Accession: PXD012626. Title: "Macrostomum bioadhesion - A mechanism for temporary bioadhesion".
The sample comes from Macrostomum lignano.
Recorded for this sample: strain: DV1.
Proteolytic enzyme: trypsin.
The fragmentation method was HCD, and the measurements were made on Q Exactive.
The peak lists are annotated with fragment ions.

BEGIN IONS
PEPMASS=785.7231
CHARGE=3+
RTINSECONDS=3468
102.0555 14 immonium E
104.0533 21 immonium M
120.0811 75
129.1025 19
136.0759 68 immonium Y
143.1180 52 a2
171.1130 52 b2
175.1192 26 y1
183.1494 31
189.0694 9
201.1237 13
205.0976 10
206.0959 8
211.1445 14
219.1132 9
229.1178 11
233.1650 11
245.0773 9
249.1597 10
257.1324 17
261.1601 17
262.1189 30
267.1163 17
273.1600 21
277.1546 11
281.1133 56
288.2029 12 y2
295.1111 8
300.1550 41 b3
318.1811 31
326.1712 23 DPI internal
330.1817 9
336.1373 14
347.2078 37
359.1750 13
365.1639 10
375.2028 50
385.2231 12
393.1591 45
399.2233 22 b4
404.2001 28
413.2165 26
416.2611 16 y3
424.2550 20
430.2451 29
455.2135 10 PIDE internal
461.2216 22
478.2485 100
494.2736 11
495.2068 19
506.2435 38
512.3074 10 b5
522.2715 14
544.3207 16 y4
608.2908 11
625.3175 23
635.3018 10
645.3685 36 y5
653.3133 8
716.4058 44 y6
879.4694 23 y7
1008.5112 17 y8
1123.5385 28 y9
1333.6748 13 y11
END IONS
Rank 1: GLEVLYMTDPIDEYATQQLR
Confidence: very strong, 99%
Chemical formula: C104H163N25O35S | Monoisotopic mass: 2354.1464 Da | Explained intensity: 36% | Cleavages seen: 14 of 19